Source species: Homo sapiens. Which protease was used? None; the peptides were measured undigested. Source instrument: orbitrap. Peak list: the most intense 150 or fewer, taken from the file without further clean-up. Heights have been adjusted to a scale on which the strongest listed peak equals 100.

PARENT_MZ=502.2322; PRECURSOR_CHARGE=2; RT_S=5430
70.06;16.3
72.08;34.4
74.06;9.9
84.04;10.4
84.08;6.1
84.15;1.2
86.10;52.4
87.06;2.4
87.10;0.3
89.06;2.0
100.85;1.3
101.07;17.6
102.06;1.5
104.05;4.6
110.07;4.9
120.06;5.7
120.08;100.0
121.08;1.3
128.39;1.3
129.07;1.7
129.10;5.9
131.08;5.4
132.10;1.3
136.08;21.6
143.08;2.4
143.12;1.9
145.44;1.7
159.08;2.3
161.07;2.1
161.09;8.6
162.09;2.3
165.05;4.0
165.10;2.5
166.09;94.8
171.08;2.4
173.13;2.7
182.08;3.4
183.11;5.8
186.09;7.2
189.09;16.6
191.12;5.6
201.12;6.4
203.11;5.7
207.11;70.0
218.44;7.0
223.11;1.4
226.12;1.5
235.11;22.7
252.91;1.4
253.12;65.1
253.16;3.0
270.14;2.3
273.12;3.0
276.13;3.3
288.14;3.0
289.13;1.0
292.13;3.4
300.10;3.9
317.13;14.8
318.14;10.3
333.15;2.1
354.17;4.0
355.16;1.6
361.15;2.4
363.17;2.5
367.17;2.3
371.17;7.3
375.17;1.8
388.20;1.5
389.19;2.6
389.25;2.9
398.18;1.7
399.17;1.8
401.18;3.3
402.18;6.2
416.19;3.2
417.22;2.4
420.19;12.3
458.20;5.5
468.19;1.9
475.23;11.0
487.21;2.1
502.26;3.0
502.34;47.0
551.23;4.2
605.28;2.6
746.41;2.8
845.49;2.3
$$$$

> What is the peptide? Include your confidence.
SFQGMVTSF
Assignment confidence: very high

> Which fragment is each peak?
120.08	immonium F
166.09	y1+
207.11	a2+
253.12	y2+
72.08	immonium V
235.11	b2+
101.07	immonium Q
189.09	int TS
317.13	int QGM
420.19	b4+
84.04	immonium Q-NH3
74.06	immonium T
161.09	int TS-CO
186.09	int QG
201.12	int VT
402.18	b4-H2O+
183.11	int VT-H2O
104.05	immonium M
551.23	b5+
354.17	y3+
276.13	int FQ
416.19	int QGMV
288.14	int GMV
173.13	int VT-CO
389.19	int GMVT
363.17	b3+
171.08	int TS-H2O
333.15	int FQG
121.08	immonium F isotope

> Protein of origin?
Phosphatidylinositol-3,5-bisphosphate 3-phosphatase MTMR4 (MTMR4, Q9NYA4), residues 909 to 917.

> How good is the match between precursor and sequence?
The error is +1.8 ppm relative to the theoretical m/z of 502.2313.

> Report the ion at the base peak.
m/z 120.08: immonium F, the immonium ion of phenylalanine.

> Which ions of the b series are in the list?
b2, b3, b4 and b5.